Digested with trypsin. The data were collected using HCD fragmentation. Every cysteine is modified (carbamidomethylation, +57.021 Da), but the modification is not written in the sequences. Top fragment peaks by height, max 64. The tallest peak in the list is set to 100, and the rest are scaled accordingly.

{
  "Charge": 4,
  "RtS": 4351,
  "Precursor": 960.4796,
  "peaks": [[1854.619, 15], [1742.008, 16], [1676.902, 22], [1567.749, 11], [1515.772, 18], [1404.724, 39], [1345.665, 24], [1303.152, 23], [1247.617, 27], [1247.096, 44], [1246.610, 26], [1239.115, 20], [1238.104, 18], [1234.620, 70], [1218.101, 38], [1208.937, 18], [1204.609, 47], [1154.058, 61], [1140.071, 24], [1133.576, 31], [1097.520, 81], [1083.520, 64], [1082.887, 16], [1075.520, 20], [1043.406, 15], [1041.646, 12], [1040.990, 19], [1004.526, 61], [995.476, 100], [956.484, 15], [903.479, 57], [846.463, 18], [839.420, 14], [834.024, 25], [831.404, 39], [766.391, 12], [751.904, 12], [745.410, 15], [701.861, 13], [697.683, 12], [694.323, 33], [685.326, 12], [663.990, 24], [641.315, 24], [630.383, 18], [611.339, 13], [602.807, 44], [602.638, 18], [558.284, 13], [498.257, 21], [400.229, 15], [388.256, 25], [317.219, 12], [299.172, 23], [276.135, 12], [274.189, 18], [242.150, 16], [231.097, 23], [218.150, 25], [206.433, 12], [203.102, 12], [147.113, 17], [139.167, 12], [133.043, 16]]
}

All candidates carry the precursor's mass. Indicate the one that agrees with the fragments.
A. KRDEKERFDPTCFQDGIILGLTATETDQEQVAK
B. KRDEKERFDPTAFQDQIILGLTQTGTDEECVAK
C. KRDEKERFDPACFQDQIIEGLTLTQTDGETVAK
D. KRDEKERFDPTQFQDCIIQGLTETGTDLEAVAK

The answer is KRDEKERFDPTQFQDCIIQGLTETGTDLEAVAK, option D. Ion types: b and y; matched: 7 for A, 7 for B, 6 for C and 26 for D.

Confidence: 0.99
Explained peaks: 133.043 is imm. C(cam); 147.113 is y1; 203.102 is int TE-CO; 218.150 is y2; 231.097 is int TE; 242.150 is int IQ; 276.135 is int QF; 299.172 is int IQG; 317.219 is y3; 388.256 is y4; 400.229 is b3; 558.284 is y11-H2O++; 602.638 is b14+++; 602.807 is b9++; 630.383 is y6; 694.323 is b16+++; 701.861 is b11++; 745.410 is y7; 831.404 is b20+++; 839.420 is b13++; 846.463 is y8; 903.479 is y9; 1004.526 is y10; 1040.990 is b16++; 1097.520 is b17++; 1133.576 is y11; 1154.058 is b18++; 1204.609 is b9; 1218.101 is b19++; 1234.620 is y12; 1246.610 is b20++; 1303.152 is b21++; 1404.724 is y14